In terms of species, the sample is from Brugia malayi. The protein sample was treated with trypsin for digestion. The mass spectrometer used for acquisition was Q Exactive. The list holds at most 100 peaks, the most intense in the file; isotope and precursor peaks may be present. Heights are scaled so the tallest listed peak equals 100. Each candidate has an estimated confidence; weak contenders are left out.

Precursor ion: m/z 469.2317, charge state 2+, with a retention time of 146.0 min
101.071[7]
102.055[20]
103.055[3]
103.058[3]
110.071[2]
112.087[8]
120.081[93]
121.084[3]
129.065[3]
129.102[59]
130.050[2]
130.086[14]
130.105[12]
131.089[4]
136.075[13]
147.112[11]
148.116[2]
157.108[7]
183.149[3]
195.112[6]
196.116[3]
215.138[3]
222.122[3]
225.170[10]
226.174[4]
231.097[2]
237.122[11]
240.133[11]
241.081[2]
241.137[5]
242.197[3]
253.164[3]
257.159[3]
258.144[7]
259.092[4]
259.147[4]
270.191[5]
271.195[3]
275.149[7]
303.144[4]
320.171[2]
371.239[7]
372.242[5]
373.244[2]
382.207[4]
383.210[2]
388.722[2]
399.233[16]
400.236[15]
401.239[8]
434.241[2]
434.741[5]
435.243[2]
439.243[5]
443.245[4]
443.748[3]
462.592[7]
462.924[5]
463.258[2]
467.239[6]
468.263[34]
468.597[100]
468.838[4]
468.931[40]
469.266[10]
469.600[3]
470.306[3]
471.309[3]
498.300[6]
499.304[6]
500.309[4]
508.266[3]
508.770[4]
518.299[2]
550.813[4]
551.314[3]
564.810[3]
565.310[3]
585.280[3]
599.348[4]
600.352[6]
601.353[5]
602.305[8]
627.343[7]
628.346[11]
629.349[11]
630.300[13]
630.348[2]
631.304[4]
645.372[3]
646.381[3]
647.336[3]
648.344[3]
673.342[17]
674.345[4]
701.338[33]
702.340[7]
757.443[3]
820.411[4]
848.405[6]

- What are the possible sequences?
  RYFYAFA
ID confidence: good

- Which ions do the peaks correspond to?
  112.087 = imm(R-17), 120.081 = imm(F), 121.084 = imm(F) M+1, 136.075 = imm(Y), 237.122 = y2, 303.144 = b2-17, 320.171 = b2, 439.243 = a3, 467.239 = b3, 602.305 = a4, 630.300 = b4, 631.304 = b4 M+1, 673.342 = a5, 674.345 = a5 M+1, 701.338 = b5, 702.340 = b5 M+1, 820.411 = a6, 848.405 = b6

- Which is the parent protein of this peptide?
  BMA-TAG-18 (Bma-tag-18, A0A0J9XTB8), residues 195 to 201; it is shared, with other genes numbering 1.

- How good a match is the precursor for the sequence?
  Theoretical m/z 469.2320; mass error -0.6 ppm.

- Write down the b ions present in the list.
  b2, b3, b4, b5 and b6.

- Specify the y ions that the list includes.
  y2.